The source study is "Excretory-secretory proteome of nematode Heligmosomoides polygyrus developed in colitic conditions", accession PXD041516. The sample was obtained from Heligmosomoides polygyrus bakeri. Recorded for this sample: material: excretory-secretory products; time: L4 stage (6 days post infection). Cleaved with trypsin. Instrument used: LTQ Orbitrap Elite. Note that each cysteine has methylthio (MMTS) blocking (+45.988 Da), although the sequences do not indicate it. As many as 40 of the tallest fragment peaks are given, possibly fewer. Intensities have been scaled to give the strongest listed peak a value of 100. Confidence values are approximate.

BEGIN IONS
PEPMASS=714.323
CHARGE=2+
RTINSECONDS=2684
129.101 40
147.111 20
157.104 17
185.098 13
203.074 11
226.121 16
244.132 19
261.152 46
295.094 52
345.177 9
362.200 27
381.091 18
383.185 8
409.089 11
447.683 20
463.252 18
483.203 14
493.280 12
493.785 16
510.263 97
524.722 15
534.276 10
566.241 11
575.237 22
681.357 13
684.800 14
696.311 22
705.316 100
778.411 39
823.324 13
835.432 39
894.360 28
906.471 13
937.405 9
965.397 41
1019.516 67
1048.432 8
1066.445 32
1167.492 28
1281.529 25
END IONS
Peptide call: RPEYGCAAATTNK
Assignment confidence: 99%
PTMs: only the fixed ones
Chemical formula: C58H94N18O20S2
Monoisotopic mass: 1426.6333 Da
Intensity explained: 52%
Cleavages seen: 6 of 12
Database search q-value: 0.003
Assigned peaks: [(129.10, "y1-H2O"), (147.11, "y1"), (244.13, "y2-NH3"), (261.15, "y2"), (345.18, "y3-NH3"), (362.20, "y3"), (447.68, "b8++"), (463.25, "y4"), (483.20, "b9++"), (524.72, "b10-H2O++"), (575.24, "b11-H2O++"), (705.32, "parent-H2O++"), (823.32, "b7"), (894.36, "b8"), (937.41, "a9"), (965.40, "b9"), (1048.43, "b10-H2O"), (1066.45, "b10"), (1167.49, "b11"), (1281.53, "b12")]